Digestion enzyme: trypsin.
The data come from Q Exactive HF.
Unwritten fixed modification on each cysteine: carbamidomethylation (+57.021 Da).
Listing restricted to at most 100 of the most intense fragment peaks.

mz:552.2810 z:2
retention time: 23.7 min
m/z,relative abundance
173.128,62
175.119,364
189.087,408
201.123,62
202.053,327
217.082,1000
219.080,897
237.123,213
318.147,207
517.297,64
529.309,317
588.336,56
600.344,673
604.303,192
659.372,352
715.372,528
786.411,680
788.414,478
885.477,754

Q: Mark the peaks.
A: {"y1": 175.119, "y5": 529.309, "y6": 600.344, "y7": 715.372, "y8": 786.411, "y9": 885.477, "b2": 219.080, "b3": 318.147, "internal LS-CO": 173.128, "internal LS": 201.123}

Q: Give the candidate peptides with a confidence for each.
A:
#1 AM(ox)VADAPGLSR [0.99]

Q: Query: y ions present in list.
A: y1, y5, y6, y7, y8 and y9.